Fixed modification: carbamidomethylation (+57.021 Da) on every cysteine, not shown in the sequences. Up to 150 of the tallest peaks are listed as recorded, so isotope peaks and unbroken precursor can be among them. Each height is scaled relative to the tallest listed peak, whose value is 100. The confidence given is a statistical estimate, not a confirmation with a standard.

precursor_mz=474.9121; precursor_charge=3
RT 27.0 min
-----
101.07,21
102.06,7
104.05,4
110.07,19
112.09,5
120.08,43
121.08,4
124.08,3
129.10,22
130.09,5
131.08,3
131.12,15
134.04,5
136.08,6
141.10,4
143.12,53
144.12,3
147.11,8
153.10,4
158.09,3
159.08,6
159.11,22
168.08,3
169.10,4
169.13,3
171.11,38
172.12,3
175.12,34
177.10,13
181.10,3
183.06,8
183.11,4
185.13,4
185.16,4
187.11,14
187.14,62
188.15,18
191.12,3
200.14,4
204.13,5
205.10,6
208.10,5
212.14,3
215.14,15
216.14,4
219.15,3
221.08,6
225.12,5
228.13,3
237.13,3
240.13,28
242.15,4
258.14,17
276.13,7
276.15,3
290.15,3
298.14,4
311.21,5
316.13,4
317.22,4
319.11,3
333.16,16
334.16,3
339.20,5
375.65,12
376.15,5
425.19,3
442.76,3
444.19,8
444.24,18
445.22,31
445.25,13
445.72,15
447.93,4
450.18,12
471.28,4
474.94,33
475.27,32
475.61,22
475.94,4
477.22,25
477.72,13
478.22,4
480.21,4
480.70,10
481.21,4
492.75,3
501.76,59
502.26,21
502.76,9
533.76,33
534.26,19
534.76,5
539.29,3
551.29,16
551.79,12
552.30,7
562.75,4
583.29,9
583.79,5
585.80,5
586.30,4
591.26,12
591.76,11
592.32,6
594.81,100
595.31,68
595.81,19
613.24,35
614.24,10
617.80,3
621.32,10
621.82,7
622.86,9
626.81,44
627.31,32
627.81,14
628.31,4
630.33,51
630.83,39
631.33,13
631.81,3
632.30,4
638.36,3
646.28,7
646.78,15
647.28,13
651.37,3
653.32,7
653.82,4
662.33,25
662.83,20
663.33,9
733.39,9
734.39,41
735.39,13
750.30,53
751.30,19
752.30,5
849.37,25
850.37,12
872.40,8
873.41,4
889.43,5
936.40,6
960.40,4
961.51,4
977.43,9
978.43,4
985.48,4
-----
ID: VASVLGTMEM[Oxidation]GRR
Estimated confidence: 55%
Other candidates: VASVLGTM[Oxidation]EMGRR (prob. 40%)
The site of the modification is ambiguous.
Protein match: Aflatoxin B1 aldehyde reductase member 2 (AKR7A2, O43488) | Observed mass: 1421.714 Da
Ions assigned under the best match: imm E 102.06; imm M 104.05; imm R-NH3 112.09; a2 143.12; a2 M+1 144.12; b2-H2O 153.10; y1-NH3 158.09; b2 171.11; b2 M+1 172.12; y1 175.12; b3-H2O 240.13; b3 258.14; b4-H2O 339.20; y8-CH4SO²⁺ 445.22; y8-CH4SO²⁺ M+1 445.72; y4-CH4SO 471.28; y8²⁺ 477.22; y8²⁺ M+1 477.72; y8²⁺ M+2 478.22; y9-CH4SO²⁺ 501.76; y9-CH4SO²⁺ M+1 502.26; y9-CH4SO²⁺ M+2 502.76; y9²⁺ 533.76; y9²⁺ M+1 534.26; y9²⁺ M+2 534.76; y10-CH4SO²⁺ 551.29; y10-CH4SO²⁺ M+1 551.79; y10-CH4SO²⁺ M+2 552.30; y10²⁺ 583.29; y10²⁺ M+1 583.79; y11-CH4SO²⁺ 594.81; y11-CH4SO²⁺ M+1 595.31; y11-CH4SO²⁺ M+2 595.81; y11-H2O²⁺ 617.80; y11²⁺ 626.81; y11²⁺ M+1 627.31; y11²⁺ M+2 627.81; y11²⁺ M+3 628.31; y12-CH4SO²⁺ 630.33; y12-CH4SO²⁺ M+1 630.83; y12-CH4SO²⁺ M+2 631.33; y12-H2O²⁺ 653.32; y12-H2O²⁺ M+1 653.82; y12²⁺ 662.33; y12²⁺ M+1 662.83; y12²⁺ M+2 663.33; y8-CH4SO 889.43; y8-NH3 936.40

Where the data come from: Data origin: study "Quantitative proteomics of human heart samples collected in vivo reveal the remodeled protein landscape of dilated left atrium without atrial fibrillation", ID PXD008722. This one is from Homo sapiens. The sample: material: right atrium biopsy; clinical group: mitral valve regurgitation; fraction: 5. Peptides were generated by digestion with trypsin. Measured on Q Exactive (HCD).